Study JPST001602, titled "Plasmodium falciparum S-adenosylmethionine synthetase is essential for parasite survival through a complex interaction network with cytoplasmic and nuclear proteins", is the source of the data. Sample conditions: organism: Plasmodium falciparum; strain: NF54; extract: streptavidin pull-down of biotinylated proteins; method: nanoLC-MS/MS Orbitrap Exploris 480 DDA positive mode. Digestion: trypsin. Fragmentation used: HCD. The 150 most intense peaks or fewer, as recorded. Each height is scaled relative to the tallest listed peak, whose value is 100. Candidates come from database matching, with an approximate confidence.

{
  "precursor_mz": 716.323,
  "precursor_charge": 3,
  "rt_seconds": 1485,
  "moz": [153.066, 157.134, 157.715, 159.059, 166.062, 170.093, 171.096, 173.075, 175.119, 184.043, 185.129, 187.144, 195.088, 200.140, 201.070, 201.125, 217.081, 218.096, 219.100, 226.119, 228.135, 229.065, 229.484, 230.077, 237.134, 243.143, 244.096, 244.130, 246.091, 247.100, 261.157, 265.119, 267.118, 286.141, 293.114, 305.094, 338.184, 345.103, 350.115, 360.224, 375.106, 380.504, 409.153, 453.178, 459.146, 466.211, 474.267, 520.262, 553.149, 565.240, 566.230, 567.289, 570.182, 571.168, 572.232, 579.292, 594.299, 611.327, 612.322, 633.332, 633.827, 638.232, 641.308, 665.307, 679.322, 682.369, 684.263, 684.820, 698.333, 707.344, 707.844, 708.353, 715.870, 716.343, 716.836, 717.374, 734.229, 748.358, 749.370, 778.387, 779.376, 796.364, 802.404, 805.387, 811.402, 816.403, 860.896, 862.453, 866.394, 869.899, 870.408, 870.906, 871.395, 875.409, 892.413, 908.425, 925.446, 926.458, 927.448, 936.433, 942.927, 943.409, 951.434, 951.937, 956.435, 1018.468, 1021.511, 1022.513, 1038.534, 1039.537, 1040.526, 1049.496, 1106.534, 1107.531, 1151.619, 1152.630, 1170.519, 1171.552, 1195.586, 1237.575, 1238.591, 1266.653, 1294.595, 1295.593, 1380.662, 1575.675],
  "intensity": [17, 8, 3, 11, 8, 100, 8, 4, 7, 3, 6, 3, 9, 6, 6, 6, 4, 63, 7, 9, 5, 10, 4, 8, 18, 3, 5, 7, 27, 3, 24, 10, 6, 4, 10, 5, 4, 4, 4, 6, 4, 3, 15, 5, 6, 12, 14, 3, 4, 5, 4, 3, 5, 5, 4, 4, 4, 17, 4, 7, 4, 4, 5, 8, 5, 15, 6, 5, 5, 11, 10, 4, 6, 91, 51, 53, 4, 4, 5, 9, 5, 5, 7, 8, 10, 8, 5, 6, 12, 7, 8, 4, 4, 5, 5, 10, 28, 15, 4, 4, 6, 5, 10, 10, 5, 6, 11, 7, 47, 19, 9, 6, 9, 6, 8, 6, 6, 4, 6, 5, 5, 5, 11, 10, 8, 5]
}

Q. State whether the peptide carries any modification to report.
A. No modification to report.

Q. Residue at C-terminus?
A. That is lysine (K).

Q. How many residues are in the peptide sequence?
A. 18 amino acid residues.

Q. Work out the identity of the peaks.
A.
| m/z | ion |
|---|---|
| 261.157 | y2 |
| 360.224 | y3 |
| 474.267 | y4 |
| 611.327 | y5 |
| 682.369 | y6 |
| 811.402 | y7 |
| 925.446 | y8 |
| 1038.534 | y9 |
| 1151.619 | y10 |
| 633.332 | y11^2 |
| 805.387 | y14^2 |
| 869.899 | y15^2 |
| 951.434 | y16^2 |
| 246.091 | b2 |
| 409.153 | b3 |
| 244.130 | y2-NH3 |
| 594.299 | y5-NH3 |
| 908.425 | y8-NH3 |
| 1021.511 | y9-NH3 |
| 860.896 | y15-H2O^2 |
| 942.927 | y16-NH3^2 |
| 229.065 | b2-NH3 |
| 218.096 | a2 |
| 345.103 | internal-DND |
| 459.146 | internal-DNDN |
| 219.100 | a2 13C |
| 870.408 | y15^2 13C |
| 870.906 | y15^2 13C2 |
| 951.937 | y16^2 13C |
| 1022.513 | y9-NH3 13C |
| 1039.537 | y9 13C |
| 1152.630 | y10 13C |

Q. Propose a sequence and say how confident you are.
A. NMYEDNDNILNEAHNVNK, 0.99

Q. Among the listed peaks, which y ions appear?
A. y2, y3, y4, y5, y6, y7, y8, y9, y10, y11, y14, y15 and y16.

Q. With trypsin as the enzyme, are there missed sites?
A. None.